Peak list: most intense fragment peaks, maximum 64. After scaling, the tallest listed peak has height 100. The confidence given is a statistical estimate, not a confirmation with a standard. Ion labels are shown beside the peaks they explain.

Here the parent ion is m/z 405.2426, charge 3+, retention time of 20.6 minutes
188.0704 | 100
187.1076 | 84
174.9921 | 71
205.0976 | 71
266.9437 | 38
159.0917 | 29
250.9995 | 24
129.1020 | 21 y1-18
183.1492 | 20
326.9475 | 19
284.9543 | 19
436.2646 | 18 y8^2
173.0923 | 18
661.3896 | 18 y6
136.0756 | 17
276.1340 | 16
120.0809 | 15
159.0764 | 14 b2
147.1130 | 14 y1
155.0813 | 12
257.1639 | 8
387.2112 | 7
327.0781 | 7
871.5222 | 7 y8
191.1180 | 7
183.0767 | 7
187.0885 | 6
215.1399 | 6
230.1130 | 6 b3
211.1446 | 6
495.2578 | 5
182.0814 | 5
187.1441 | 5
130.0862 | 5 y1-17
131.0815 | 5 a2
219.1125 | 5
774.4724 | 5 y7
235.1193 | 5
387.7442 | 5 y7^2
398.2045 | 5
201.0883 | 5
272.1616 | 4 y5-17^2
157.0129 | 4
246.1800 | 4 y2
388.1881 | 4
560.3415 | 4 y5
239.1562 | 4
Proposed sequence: TGALPLTGKEVK, 90%
Elemental formula: C54H96N14O17
Calculated monoisotopic mass: 1212.7078 Da
Error: -1.5 ppm
Share of listed intensity explained: 17%
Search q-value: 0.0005
Protein: Probable beta-glucosidase A (bglA, Q4WJJ3)

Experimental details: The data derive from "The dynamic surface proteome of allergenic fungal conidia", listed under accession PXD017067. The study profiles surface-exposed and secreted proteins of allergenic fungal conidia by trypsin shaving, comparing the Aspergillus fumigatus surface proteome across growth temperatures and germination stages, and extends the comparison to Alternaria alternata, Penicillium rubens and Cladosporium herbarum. Sample details: material: resting conidia. Enzyme: trypsin. MS/MS acquired on Q Exactive.